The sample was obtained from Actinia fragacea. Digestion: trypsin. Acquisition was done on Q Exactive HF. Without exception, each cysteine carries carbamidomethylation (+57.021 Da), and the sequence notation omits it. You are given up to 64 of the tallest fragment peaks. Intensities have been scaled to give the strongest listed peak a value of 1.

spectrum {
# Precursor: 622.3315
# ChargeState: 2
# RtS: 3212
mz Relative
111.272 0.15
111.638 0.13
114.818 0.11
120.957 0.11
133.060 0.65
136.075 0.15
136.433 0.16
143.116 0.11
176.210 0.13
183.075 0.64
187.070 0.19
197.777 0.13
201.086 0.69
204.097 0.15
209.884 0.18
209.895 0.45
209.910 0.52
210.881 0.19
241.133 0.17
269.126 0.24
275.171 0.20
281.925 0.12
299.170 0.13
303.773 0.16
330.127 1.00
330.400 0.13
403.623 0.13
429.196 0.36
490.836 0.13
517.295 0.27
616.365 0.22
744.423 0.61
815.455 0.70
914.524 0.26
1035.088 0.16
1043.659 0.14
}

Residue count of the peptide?
Number of residues: 13.

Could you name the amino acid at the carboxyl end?
The residue is lysine (K).

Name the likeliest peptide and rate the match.
[Acetyl]-SAEVAGAVIEGAK [confident]

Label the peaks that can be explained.
b3 330.127
y9 815.455
b2 201.086
b2-H2O 183.075
y8 744.423
b4 429.196
y5 517.295
y10 914.524
y6 616.365
y3 275.171
int. EG 187.070
int. VAGA 299.170

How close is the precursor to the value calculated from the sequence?
Theory gives m/z 622.3301; the error is then +2.3 ppm.

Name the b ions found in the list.
b2, b3 and b4.

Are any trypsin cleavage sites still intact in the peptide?
None present.